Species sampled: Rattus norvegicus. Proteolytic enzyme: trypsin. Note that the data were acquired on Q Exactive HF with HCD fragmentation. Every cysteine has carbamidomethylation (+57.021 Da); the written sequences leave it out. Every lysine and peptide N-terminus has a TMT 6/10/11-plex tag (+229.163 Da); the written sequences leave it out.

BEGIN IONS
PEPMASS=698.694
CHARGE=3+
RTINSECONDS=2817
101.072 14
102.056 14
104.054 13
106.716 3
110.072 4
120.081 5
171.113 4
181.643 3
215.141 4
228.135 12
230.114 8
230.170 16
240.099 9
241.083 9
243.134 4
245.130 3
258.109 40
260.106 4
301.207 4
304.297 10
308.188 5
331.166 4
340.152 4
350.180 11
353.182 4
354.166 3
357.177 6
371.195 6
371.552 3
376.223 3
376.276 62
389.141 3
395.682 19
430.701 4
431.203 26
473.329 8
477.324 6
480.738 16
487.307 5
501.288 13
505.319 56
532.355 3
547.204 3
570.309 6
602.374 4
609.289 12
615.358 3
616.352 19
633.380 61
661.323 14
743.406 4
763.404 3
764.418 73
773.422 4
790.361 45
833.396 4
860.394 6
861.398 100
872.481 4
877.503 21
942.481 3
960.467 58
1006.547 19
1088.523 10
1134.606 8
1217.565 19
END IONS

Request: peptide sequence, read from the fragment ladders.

Since the precursor at m/z 698.694 has charge 3+, its neutral mass is 2093.060 Da.

y fragments, read from the C-terminus, starting with one water and one proton (19.018):
y1 376.276: +357.258 = K(+229.16)
y2 505.319: +129.043 = E
y3 633.380: +128.061 = Q
y4 764.418: +131.038 = M
y5 877.503: +113.085 = L/I
y6 1006.547: +129.044 = E
y7 1134.606: +128.059 = Q
Taking the last y ion from MH+ leaves 959.46 = a gap, not read here

b ladder as read from the N-terminus, with a proton (1.007) as the base:
b1 301.207: +300.200 = A with the terminal +229.16
b3 501.288: +200.081 = maybe A + E; order not shown
b4 661.323: +160.035 = C(+57.02)
b5 790.361: +129.038 = E
b6 861.398: +71.037 = A
b7 960.467: +99.069 = V
b8 1088.523: +128.056 = Q
b9 1217.565: +129.042 = E

These singly charged ions give only part of the sequence: A<200.081>CEAVQELMQEK. Read L as L or I.

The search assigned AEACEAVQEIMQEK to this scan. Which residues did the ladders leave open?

The gap of 200.081 is EA, calculated 200.080.
Its calculated mass is 2093.054 Da, and the precursor gives 2093.060.

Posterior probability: 99%
Peak assignments: 861.40 (b6), 764.42 (y4), 376.28 (y1), 633.38 (y3), 960.47 (b7), 505.32 (y2), 790.36 (b5), 258.11 (int. QE), 877.50 (y5), 1006.55 (y6), 1217.57 (b9), 616.35 (y3-NH3), 230.17 (whole tag), 102.06 (imm. E), 101.07 (imm. Q), 661.32 (b4), 501.29 (b3), 104.05 (imm. M), 228.14 (int. VQ), 1088.52 (b8), 240.10 (int. QE-H2O), 230.11 (int. QE-CO), 1134.61 (y7), 371.20 (int. QEI), 357.18 (int. VQE), 487.31 (y2-H2O), 308.19 (y3-H2O++), 353.18 (int. QEI-H2O), 215.14 (int. EI-CO), 243.13 (int. EI), 260.11 (int. MQ), 301.21 (b1), 171.11 (int. AV), 245.13 (int. IM)